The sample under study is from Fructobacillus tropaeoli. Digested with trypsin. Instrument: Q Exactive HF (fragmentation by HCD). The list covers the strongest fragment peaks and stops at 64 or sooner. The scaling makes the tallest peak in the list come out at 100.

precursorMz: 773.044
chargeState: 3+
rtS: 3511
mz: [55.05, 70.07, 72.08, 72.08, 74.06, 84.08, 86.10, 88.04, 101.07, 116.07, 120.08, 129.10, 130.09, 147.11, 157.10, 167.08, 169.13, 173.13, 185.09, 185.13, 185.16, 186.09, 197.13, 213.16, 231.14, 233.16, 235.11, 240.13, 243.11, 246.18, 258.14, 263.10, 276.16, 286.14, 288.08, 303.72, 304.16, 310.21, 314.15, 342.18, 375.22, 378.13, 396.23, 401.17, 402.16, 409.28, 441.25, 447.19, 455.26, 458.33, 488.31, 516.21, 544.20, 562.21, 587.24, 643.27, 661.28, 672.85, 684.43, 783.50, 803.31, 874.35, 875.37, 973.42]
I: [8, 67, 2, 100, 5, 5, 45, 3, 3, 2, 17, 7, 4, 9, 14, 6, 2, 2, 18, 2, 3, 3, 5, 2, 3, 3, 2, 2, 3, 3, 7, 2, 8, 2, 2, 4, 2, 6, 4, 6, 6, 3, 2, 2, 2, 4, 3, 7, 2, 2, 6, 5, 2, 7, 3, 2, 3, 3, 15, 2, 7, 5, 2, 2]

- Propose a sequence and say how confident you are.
  DREDATDAVPSFDDVPVLVEK (99%)

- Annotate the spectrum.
  72.08 (Imm-V), 70.07 (Imm-P), 86.10 (Imm-L/I), 185.09 (internal-PS), 120.08 (Imm-F), 684.43 (y6), 157.10 (internal-PS-CO), 147.11 (y1), 276.16 (y2), 129.10 (y1-H2O), 447.19 (internal-PSFD), 562.21 (internal-PSFDD), 803.31 (b7), 258.14 (y2-H2O), 167.08 (internal-PS-H2O), 375.22 (y3), 310.21 (internal-PVL), 488.31 (y4), 74.06 (y1²⁺), 874.35 (b8), 84.08 (Imm-K-NH3), 516.21 (b4), 197.13 (internal-VP), 130.09 (y1-NH3), 409.28 (internal-VPVL), 587.24 (b5), 185.16 (internal-VL-CO), 378.13 (internal-FDD), 88.04 (a1), 661.28 (internal-PSFDDV), 441.25 (y8-NH3²⁺), 672.85 (y12²⁺), 401.17 (b3), 213.16 (internal-VL), 402.16 (b7²⁺), 235.11 (internal-SF), 263.10 (internal-FD), 169.13 (internal-VP-CO), 973.42 (b9), 783.50 (y7), 286.14 (internal-DAV)

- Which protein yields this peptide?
  Isoleucine--tRNA ligase (ileS, A0A3F3H804), residues 865 to 885.

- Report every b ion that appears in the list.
  b3, b4, b5, b7, b8 and b9.